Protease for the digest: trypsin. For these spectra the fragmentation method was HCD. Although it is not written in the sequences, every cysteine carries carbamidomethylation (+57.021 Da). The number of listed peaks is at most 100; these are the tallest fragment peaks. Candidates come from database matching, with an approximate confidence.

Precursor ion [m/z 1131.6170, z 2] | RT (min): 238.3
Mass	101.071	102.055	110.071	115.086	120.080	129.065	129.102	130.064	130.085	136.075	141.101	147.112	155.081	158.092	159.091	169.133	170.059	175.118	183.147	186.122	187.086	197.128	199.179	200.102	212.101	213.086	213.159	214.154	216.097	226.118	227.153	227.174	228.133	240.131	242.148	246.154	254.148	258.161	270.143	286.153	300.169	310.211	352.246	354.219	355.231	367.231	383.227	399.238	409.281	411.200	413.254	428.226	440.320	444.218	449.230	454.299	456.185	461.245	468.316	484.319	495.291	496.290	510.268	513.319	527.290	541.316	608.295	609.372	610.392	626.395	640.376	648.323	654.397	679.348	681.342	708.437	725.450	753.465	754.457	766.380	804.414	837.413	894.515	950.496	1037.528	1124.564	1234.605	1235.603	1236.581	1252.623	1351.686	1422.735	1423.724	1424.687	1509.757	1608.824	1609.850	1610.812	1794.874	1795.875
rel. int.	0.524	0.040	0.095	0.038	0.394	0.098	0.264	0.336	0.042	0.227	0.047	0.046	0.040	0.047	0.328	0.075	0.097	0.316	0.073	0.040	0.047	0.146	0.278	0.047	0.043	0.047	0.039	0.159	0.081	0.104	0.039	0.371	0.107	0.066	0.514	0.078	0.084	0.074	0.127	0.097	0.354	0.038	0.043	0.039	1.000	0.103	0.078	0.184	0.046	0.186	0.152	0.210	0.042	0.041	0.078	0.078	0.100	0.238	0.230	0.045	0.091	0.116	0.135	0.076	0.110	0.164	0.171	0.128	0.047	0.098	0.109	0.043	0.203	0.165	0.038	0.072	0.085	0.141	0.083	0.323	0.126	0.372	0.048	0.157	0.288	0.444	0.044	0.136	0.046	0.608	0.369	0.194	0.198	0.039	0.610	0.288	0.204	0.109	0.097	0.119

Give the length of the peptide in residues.
21 amino acid residues.

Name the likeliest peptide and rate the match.
LLQLWVSAVQSSIASAFSQAR (confidence 0.99)

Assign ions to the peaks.
y1 = 175.118 | y2 = 246.154 | y4 = 461.245 | y6 = 679.348 | y7 = 766.380 | y8 = 837.413 | y9 = 950.496 | y10 = 1037.528 | y11 = 1124.564 | y12 = 1252.623 | y13 = 1351.686 | y14 = 1422.735 | y15 = 1509.757 | y16 = 1608.824 | b2 = 227.174 | b3 = 355.231 | b4 = 468.316 | b5 = 654.397 | b6 = 753.465 | y1-NH3 = 158.092 | y4-NH3 = 444.218 | y10-H2O^2 = 510.268 | y12-H2O = 1234.605 | y12-NH3 = 1235.603 | a2 = 199.179 | a4 = 440.320 | a5 = 626.395 | QA internal = 200.102 | LQ-CO internal = 214.154 | QS internal = 216.097 | VQ internal = 228.133 | LQ internal = 242.148 | WV-CO internal = 258.161 | WV internal = 286.153 | LW internal = 300.169 | LWV internal = 399.238 | QLW internal = 428.226 | QLWV internal = 527.290 | imm Q = 101.071 | imm F = 120.080 | imm W = 159.091

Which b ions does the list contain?
b2, b3, b4, b5 and b6.

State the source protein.
Arf-GAP with coiled-coil, ANK repeat and PH domain-containing protein 1 (ACAP1, Q15027), residues 347 to 367.

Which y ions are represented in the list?
y1, y2, y4, y6, y7, y8, y9, y10, y11, y12, y13, y14, y15 and y16.

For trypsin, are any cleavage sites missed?
No missed sites.